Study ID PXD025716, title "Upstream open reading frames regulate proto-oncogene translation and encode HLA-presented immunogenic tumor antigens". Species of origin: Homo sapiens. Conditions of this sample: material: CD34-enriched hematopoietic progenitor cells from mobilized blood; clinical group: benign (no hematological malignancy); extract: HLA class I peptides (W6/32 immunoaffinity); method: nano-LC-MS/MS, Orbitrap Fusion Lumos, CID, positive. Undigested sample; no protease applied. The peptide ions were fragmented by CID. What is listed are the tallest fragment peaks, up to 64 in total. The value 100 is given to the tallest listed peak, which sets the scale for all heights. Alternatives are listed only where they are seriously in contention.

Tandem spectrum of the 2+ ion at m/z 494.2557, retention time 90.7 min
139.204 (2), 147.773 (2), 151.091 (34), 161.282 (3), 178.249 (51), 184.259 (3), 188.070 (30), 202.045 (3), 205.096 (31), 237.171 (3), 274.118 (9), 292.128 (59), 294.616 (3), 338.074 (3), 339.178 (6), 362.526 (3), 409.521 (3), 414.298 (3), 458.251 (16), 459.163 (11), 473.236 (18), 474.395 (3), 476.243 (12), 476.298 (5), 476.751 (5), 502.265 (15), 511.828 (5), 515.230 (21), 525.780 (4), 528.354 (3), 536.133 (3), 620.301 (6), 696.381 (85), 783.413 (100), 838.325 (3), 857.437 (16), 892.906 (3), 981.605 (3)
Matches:
1) (pyro)-QARFPLSW [0.98]
Mods: cyclisation to pyroglutamate on the N-terminus
Calculated mass: 986.4974 Da
Matched intensity: 52%
Cleavages seen: 4 of 7
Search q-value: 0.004
Precursor neutral mass: 986.497 Da
Peaks accounted for:
- 205.10: y1
- 274.12: y2-H2O
- 292.13: y2
- 339.18: b3
- 502.27: y4
- 696.38: b6
- 783.41: b7